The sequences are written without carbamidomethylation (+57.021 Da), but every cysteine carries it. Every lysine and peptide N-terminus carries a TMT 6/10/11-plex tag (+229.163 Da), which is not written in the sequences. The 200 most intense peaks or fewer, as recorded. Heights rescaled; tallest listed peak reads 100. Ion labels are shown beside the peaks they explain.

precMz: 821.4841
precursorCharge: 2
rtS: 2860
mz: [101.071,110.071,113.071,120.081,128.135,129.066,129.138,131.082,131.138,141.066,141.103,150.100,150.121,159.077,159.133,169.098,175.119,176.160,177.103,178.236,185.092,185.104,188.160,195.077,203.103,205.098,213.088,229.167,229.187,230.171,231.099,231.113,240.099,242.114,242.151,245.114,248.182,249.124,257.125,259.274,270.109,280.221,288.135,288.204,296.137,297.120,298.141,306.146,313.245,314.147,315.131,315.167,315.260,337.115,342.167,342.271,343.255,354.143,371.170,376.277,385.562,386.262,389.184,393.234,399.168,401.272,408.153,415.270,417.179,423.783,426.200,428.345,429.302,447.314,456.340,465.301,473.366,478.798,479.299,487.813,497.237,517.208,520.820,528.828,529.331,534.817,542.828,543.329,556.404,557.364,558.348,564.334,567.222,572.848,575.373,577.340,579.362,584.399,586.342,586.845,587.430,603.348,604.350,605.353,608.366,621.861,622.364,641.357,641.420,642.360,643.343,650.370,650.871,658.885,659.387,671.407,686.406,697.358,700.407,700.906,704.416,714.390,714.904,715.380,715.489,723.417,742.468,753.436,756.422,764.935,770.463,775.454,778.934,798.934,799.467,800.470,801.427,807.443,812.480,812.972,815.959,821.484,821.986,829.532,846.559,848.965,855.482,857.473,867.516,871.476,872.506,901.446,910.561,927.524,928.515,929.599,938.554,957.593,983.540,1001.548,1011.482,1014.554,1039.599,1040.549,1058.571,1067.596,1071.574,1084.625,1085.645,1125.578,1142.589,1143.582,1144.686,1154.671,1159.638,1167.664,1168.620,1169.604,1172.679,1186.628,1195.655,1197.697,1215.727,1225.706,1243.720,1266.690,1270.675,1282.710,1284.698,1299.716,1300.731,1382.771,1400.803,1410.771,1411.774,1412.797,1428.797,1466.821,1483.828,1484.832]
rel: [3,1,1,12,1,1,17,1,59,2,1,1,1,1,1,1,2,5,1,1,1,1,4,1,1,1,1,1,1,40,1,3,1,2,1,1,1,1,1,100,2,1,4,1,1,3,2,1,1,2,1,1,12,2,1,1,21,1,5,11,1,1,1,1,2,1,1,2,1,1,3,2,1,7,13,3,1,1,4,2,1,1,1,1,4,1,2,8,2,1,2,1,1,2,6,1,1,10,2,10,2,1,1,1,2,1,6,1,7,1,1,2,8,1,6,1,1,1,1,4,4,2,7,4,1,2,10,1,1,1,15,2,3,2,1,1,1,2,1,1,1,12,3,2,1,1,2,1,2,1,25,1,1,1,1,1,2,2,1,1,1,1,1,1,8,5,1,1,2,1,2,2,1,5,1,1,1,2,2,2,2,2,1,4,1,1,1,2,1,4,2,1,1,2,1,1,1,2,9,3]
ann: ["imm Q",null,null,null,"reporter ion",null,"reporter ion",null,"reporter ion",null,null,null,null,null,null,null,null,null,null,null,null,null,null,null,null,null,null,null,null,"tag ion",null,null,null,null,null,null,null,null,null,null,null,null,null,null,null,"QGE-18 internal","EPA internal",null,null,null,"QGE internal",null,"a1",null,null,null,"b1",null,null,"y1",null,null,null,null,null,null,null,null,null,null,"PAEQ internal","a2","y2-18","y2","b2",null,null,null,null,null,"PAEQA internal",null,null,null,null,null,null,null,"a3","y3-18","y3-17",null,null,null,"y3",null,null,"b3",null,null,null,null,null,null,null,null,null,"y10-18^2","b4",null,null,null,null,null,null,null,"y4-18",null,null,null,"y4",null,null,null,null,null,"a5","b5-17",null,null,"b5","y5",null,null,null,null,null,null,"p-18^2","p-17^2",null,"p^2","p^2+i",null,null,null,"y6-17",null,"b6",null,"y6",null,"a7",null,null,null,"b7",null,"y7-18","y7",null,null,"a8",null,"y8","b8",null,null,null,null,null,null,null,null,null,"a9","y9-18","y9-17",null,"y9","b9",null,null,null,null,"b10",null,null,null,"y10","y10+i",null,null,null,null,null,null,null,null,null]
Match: LLQGEPAEQAK, very high
PTMs: only the fixed ones; Formula: C67[13C]8H126N16[15N]2O22; Share of listed intensity explained: 49%; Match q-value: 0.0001; From protein: Electron transfer flavoprotein subunit beta (etfB, P94550); Position in protein: 234-244; Observed mass: 1640.954 Da; Order not shown by the fragments: none

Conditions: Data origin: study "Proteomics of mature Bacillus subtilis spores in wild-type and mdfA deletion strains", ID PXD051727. The sample originates from Bacillus subtilis PY79. The protease used was trypsin. Measurements were performed with Orbitrap Fusion as the instrument.